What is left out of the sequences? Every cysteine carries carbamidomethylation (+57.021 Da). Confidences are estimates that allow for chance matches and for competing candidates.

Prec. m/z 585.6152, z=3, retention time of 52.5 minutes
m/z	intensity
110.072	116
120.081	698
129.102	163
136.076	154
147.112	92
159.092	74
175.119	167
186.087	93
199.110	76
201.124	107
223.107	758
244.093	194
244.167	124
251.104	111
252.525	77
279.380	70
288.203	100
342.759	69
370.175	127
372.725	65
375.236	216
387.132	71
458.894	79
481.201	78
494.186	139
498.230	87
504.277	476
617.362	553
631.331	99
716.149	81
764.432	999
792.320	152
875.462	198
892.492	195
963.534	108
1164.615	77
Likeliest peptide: SYQDPSNAQFLESIR
Assignment confidence: almost certain
Modifications: none | Calculated monoisotopic mass: 1753.8271 Da | Error: -1.9 ppm | Share of listed intensity explained: 82% | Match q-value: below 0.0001
Identified fragments: y1+ (175.119), y2+ (288.203), y3+ (375.236), y4+ (504.277), y5+ (617.362), y6+ (764.432), y7+ (892.492), y8+ (963.534), y10+ (1164.615), y11++ (631.331), b2+ (251.104), b4+ (494.186), b7+ (792.320), y7-NH3+ (875.462), a2+ (223.107), int(NA) (186.087), int(SI) (201.124), int(QD) (244.093), int(PSNA) (370.175), int(PSNAQ) (498.230), imm(F) (120.081), imm(Y) (136.076)

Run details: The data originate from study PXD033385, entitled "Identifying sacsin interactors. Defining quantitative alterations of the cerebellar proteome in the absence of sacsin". The study's record names Homo sapiens and Mus musculus. Experimental condition: strain: C57BL/6; material: cerebellum; genotype: Sacs knockout; extract: whole tissue lysate (8 M urea); method: Orbitrap Exploris 480. Cleavage enzyme: trypsin. Ion dissociation was performed by HCD.